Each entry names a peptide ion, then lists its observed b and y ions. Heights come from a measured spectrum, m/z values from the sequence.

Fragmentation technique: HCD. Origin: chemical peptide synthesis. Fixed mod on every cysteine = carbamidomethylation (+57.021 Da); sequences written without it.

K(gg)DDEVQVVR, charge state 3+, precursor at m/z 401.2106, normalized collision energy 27
175.119	26	y1
187.132	2	y3^2
251.161	2	y4^2
274.187	29	y2
300.695	2	y5^2
301.624	2	b4^2
358.172	10	b2
373.256	76	y3
473.199	14	b3
501.314	100	y4
600.383	10	y5
602.242	85	b4
701.310	26	b5
729.425	2	y6
829.369	6	b6

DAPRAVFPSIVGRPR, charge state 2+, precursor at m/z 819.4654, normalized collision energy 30
272.172	5	y2
440.225	2	b4
726.433	7	y13^2
757.399	1	b7
761.952	100	y14^2
881.532	2	y8
1028.600	1	y9
1198.705	2	y11
1366.759	1	b13

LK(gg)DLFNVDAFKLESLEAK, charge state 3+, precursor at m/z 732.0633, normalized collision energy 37
147.113	63	y1
218.150	93	y2
347.193	25	y3
356.229	20	b2
423.229	5	b6^2
459.269	15	y8^2
460.277	20	y4
471.256	43	b3
532.803	4	y9^2
547.309	47	y5
568.322	5	y10^2
584.340	22	b4
625.835	12	y11^2
675.369	24	y12^2
676.351	62	y6
731.409	64	b5
732.391	35	y13^2
789.435	100	y7
805.925	22	y14^2
845.452	34	b6
862.467	9	y15^2
917.530	58	y8
919.980	17	y16^2
944.520	7	b7
1059.547	7	b8
1064.599	35	y9
1130.584	5	b9
1135.636	30	y10
1250.663	52	y11
1277.652	6	b10
1349.731	18	y12
1463.774	18	y13
1610.842	8	y14

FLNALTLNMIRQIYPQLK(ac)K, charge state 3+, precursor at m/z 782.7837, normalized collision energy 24
147.113	3	y1
261.160	22	b2
317.218	2	y2
375.203	13	b3
430.302	3	y3
446.240	17	b4
608.364	13	y9^2
644.366	4	b11^2
655.414	30	y5
660.372	4	b6
708.395	9	b12^2
730.426	3	y11^2
787.448	12	y12^2
818.477	17	y6
843.990	18	y13^2
846.469	3	b14^2
894.514	83	y14^2
951.056	65	y15^2
986.574	31	y16^2
1043.596	100	y17^2
1100.619	7	b18^2

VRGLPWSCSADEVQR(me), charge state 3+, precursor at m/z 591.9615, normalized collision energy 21
189.135	15	y1
256.177	2	b2
262.171	8	b5^2
273.156	1	y4^2
317.193	22	y2
330.669	4	y5^2
355.211	21	b6^2
366.188	9	y6^2
398.727	39	b7^2
409.704	19	y7^2
416.262	28	y3
426.282	49	b4
478.742	29	b8^2
489.719	49	y8^2
522.258	26	b9^2
533.235	31	y9^2
545.304	27	y4
557.777	28	b10^2
615.290	17	b11^2
660.331	100	y5
674.801	35	y11^2
679.812	25	b12^2
709.414	45	b6
729.346	10	b13^2
731.368	64	y6
793.375	6	b14^2
796.446	38	b7
818.400	77	y7
956.477	13	b8
978.431	28	y8
1043.509	5	b9
1065.463	13	y9
1114.546	1	b10

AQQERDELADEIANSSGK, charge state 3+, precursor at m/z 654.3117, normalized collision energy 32
200.103	25	b2
204.134	8	y2
429.191	15	b7^2
485.733	14	b8^2
492.241	61	y5
521.252	6	b9^2
563.278	100	y6
578.765	30	b10^2
643.286	15	b11^2
676.362	30	y7
728.332	6	b6
805.405	10	y8
817.387	7	y15^2
857.375	37	b7
881.416	22	y16^2
920.432	21	y9
970.459	24	b8
991.469	12	y10
1041.496	21	b9
1156.523	23	b10
1285.566	37	b11

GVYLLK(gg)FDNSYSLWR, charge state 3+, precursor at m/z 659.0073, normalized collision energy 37
157.097	18	b2
175.119	39	y1
320.160	52	b3
361.198	34	y2
433.245	15	b4
474.282	21	y3
561.314	84	y4
715.347	13	y10^2
724.378	57	y5
771.889	3	y11^2
811.410	41	y6
925.453	55	y7
1040.480	60	y8
1187.548	100	y9
1429.686	15	y10

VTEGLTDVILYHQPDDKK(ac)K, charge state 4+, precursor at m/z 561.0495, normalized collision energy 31
147.113	11	y1
201.123	31	b2
258.145	2	y6^3
280.674	2	y4^2
330.166	2	b3
386.714	2	y6^2
387.187	11	b4
400.872	2	y9^3
438.566	8	y10^3
445.313	14	y3
476.261	5	y11^3
500.271	10	b5
519.272	41	y8^2
560.340	13	y4
600.804	60	y9^2
642.327	2	b17^3
657.346	100	y10^2
675.367	7	y5
713.888	93	y11^2
716.346	27	b7
763.422	32	y12^2
772.420	84	y6
815.415	8	b8
820.936	33	y13^2
871.460	54	y14^2
900.479	13	y7
928.002	6	y15^2
928.499	7	b9
956.512	30	y16^2
1037.537	21	y8
1200.601	9	y9
1313.685	5	y10

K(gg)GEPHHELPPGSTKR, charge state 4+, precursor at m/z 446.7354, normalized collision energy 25
175.119	4	y1
246.150	8	y4^2
300.167	5	b2
303.214	4	y2
323.188	6	y6^2
371.714	94	y7^2
374.540	70	y10^3
380.525	7	b9^3
400.694	6	b6^2
404.262	9	y3
429.209	34	b3
452.577	72	y12^3
465.215	24	b7^2
491.294	16	y4
492.777	8	y9^2
514.599	18	y14^3
521.757	100	b8^2
548.315	39	y5
561.307	17	y10^2
570.283	16	b9^2
645.368	60	y6
647.320	10	b11^2
663.321	24	b5
742.421	24	y7

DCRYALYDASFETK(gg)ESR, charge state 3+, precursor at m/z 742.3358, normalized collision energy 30
175.119	9	y1
262.151	36	y2
276.065	2	b2
317.169	2	y4^2
333.637	4	b5^2
367.693	15	y5^2
390.179	7	b6^2
391.194	27	y3
432.166	4	b3
471.711	11	b7^2
505.749	20	y7^2
529.224	32	b8^2
549.265	9	y8^2
564.743	11	b9^2
584.783	5	y9^2
595.229	7	b4
608.259	8	b10^2
633.331	38	y4
642.297	3	y10^2
666.266	40	b5
681.793	2	b11^2
723.828	2	y11^2
734.379	95	y5
779.350	95	b6
863.422	100	y6
942.414	36	b7
975.471	3	y15^2
1010.490	63	y7
1057.441	57	b8
1097.522	49	y8
1128.478	23	b9
1168.559	16	y9
1215.510	28	b10
1283.586	14	y10
1362.578	6	b11
1446.650	3	y11
1491.621	3	b12

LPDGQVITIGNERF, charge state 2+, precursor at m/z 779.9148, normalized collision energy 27
211.144	8	b2
322.187	5	y2
326.171	11	b3
383.193	5	b4
511.251	22	b5
565.273	5	y4
610.320	43	b6
622.294	49	y5
697.375	8	b13^2
723.373	100	y13^2
735.378	22	y6
824.451	8	b8
836.426	73	y7
937.535	5	b9
949.510	68	y8
1048.579	32	y9
1176.637	5	y10
1233.659	14	y11
1348.686	16	y12

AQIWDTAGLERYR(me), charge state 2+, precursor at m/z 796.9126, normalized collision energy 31
189.135	25	y1
200.103	41	b2
313.187	14	b3
490.270	100	y8^2
508.299	4	y3
547.783	5	y9^2
640.823	6	y10^2
697.365	5	y11^2
807.447	4	y6
979.532	4	y8
1094.559	4	y9
1280.638	6	y10
1404.691	7	b12

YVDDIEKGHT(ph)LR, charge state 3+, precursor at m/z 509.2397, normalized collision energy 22
175.119	1	y1
263.139	17	b2
288.203	3	y2
378.166	2	b3
396.200	2	y6^2
460.722	2	y7^2
517.263	4	y8^2
574.777	6	y9^2
632.290	100	y10^2
663.297	2	y5
681.824	20	y11^2

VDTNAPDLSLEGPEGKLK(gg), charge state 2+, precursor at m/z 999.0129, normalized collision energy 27
215.103	4	b2
261.156	16	y1
316.150	4	b3
374.240	12	y2
430.193	8	b4
501.230	41	b5
502.335	5	y3
559.356	13	y4
598.283	4	b6
688.399	1	y5
713.310	3	b7
748.901	38	y13^2
784.420	16	y14^2
785.452	19	y6
826.394	7	b8
841.441	6	y15^2
842.473	50	y7
891.965	13	y16^2
913.426	4	b9
949.479	4	y17^2
971.516	27	y8
1026.510	3	b10
1084.600	16	y9
1155.553	6	b11
1171.632	35	y10
1212.574	2	b12
1284.716	13	y11
1399.743	6	y12
1438.670	2	b14
1496.796	100	y13
1567.833	8	y14
1623.786	2	b16
1681.875	2	y15
1736.870	4	b17